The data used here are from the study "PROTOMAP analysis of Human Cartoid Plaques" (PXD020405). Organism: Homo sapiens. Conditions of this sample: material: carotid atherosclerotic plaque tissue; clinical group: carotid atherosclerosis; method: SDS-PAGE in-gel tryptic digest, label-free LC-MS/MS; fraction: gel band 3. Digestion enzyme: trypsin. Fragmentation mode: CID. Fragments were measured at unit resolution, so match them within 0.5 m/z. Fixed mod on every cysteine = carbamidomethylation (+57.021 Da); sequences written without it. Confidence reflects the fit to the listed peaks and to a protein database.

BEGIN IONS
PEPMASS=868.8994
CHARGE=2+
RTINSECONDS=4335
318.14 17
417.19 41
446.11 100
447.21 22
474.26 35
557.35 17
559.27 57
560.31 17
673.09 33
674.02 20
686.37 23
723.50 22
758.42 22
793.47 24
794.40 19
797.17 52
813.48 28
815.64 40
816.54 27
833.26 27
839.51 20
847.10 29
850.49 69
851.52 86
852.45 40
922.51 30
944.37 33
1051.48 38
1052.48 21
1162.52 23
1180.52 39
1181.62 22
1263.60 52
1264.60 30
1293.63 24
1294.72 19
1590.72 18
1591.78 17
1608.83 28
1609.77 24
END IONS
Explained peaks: 474.26 y4, 793.47 y6, 922.51 y7, 1051.48 y8, 1180.52 y9, 1293.63 y10, 1608.83 y13, 557.35 b5, 686.37 b6, 944.37 b8, 1162.52 b9, 1263.60 b10, 1590.72 b13, 1052.48 y8 iso1, 1181.62 y9 iso1, 1264.60 b10 iso1, 1294.72 y10 iso1, 1591.78 b13 iso1, 1609.77 y13 iso1
Call: KGEELEEEW(+31.99)TPTEK - probable, 90%
Monoisotopic mass: 1735.7788 Da
Bonds covered: 9 of 13
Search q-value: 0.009
Protein match: Adipocyte enhancer-binding protein 1 (AEBP1, Q8IUX7)
Measured neutral mass: 1735.784 Da
Order not fixed by the main ion series: G2-E4, P11-E13